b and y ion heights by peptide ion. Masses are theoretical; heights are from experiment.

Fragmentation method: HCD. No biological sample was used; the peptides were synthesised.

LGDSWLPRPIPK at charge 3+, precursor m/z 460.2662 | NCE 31
147.1128 22 y1
171.1128 27 b2
179.1284 3 y3^2
244.1656 90 y2
286.1397 14 b3
354.2318 10 y6^2
373.1718 1 b4
410.7738 8 y7^2
454.3024 2 y4
463.2481 1 b8^2
503.8135 14 y8^2
547.3295 42 y9^2
559.2511 7 b5
604.8430 17 y10^2
610.4035 6 y5
633.3537 100 y11^2
707.4563 99 y6
820.5403 27 y7
925.4890 1 b8
1006.6196 5 y8
1022.5418 39 b9
1093.6517 2 y9
1135.6259 1 b10

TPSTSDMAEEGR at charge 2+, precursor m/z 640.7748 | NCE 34
175.1190 100 y1
199.1077 7 b2
232.1404 5 y2
286.1397 10 b3
474.2195 50 b5
541.7245 8 y10^2
590.2510 62 y11^2
1082.4419 6 y10

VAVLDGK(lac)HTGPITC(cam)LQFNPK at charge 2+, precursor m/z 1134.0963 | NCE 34
147.1128 20 y1
171.1128 27 b2
244.1656 100 y2
270.1812 34 b3
358.2085 30 y3
498.2922 9 b5
505.2769 23 y4
633.3355 11 y5
892.4887 18 b8
993.5364 16 b9
1050.5579 14 b10
1260.6947 10 b12
1274.6561 20 y11

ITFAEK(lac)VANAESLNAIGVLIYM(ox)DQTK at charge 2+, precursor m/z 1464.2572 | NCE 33
147.1128 23 y1
362.2074 20 b3
491.2460 23 y4
562.2871 27 b5
638.2814 40 y5
762.4033 38 b6
801.3447 100 y6
861.4716 31 b7
914.4288 48 y7
932.5088 16 b8
1027.5128 56 y8
1117.5887 23 b10
1126.5813 22 y9
1183.6028 98 y10
1183.6172 98 y21^2
1296.6868 22 y11
1367.7239 22 y12
1481.7668 18 y13

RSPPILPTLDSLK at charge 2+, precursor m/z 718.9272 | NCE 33
147.1128 63 y1
244.1404 18 b2
260.1969 29 y2
347.2289 41 y3
462.2558 13 y4
551.3300 13 b5
664.4141 100 b6
773.4404 37 y7
862.5145 13 b8
886.5244 9 y8
1090.6255 65 b10
1177.6576 31 b11
1193.7140 12 y11
1290.7416 24 b12

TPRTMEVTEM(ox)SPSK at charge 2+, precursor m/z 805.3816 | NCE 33
147.1128 27 y1
199.1077 9 b2
234.1448 18 y2
331.1976 69 y3
418.2296 80 y4
1023.4663 100 y9

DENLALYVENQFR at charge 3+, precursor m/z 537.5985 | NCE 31
175.1190 22 y1
245.0768 33 b2
322.1874 34 y2
359.1198 33 b3
396.7036 12 y6^2
450.2459 9 y3
472.2038 21 b4
543.2409 28 b5
564.2889 75 y4
656.3250 26 b6
693.3315 100 y5
792.3999 65 y6
819.3883 9 b7
918.4567 1 b8
955.4632 27 y7
1068.5472 8 y8

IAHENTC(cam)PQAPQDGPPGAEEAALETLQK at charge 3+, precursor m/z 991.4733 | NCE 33
147.1128 28 y1
226.1186 50 b4^2
275.1714 8 y2
388.2554 9 y3
451.2299 13 b4
489.3031 18 y4
618.3457 17 y5
666.3206 16 b6
727.3803 100 y14^2
802.4669 15 y7
826.3512 51 b7
873.5040 20 y8
925.9601 45 y18^2
961.4787 18 y19^2
1002.5466 13 y9
1051.4625 36 b9
1122.4996 92 b10
1131.5892 23 y10
1202.6263 14 y11
1347.6110 13 b12
1356.7006 52 y13
1453.7533 29 y14
1510.7748 18 y15

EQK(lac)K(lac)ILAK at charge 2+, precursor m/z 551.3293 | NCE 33
147.1128 53 y1
218.1499 100 y2
258.1085 7 b2
322.7207 1 y5^2
329.6740 1 b4^2
331.2340 75 y3
422.7787 20 y6^2
444.3181 59 y4
458.2245 5 b3
486.8080 3 y7^2
644.4341 91 y5
658.3406 3 b4
771.4247 4 b5
844.5502 68 y6
884.5088 1 b6
972.6088 1 y7